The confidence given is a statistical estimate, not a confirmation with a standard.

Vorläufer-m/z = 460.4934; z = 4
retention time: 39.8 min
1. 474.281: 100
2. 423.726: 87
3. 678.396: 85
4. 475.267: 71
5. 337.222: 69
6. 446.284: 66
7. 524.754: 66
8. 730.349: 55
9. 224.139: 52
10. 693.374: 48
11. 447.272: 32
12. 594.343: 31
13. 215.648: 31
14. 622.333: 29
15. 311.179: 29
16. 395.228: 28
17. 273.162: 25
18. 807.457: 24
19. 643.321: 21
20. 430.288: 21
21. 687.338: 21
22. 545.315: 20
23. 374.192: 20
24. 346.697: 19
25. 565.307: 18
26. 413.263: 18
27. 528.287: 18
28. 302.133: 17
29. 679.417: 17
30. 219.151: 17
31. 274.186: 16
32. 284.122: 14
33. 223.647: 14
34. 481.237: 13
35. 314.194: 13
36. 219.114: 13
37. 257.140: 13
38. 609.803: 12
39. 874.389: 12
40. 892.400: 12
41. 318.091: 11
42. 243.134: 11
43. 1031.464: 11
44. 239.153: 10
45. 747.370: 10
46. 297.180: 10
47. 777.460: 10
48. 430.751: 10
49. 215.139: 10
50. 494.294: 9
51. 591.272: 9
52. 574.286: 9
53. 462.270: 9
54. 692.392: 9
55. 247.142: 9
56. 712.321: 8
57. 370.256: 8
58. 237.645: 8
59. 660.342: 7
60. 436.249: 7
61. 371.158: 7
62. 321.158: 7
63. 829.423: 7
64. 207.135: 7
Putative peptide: GYRNLELFVRGTDGNK - weak
Measured neutral mass: 1837.944 Da
Matched peaks: y7^2 at 374.192, b7^2 at 423.726, y6 at 591.272, y11-17^2 at 609.803, y7-17 at 730.349, y7 at 747.370, b7-17 at 829.423

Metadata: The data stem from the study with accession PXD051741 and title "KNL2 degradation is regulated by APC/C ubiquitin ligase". organism=Arabidopsis thaliana. Sample details: extract: IgG bead affinity purification, in-gel tryptic digest. The digesting enzyme was trypsin. Mass spectrometer: maXis.